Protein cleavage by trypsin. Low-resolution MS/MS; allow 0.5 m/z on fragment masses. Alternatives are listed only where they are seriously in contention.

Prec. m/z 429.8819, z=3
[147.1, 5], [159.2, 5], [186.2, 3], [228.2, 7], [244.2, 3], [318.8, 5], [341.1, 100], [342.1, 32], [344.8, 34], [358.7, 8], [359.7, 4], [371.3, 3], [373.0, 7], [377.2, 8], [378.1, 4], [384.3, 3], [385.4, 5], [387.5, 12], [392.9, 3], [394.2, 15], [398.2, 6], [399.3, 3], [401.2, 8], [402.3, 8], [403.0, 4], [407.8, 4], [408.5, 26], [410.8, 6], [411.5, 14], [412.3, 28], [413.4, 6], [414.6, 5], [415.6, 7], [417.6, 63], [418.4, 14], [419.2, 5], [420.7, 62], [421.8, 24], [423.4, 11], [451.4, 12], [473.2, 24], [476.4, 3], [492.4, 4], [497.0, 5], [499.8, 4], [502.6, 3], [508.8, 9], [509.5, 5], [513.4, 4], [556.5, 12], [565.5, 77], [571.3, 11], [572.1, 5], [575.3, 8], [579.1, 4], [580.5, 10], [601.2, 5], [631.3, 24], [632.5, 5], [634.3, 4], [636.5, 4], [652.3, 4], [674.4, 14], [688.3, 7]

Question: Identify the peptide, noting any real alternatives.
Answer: SAIDKHYPNDK
Estimated probability: 99%
Close rivals: n/a

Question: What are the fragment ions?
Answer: y1+ 147.1 | y4+ 473.2 | y6++ 387.5 | y7++ 451.4 | y8++ 508.8 | y9++ 565.5 | b2+ 159.2 | b6+ 652.3 | b7++ 408.5 | b10++ 571.3

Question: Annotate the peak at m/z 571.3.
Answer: For m/z 571.3, the assignment is b10++: the first 10 residues (SAIDKHYPND), charge 2+.

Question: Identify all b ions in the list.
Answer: b2, b6, b7 and b10.

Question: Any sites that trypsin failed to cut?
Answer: Missed sites: 1, after K5.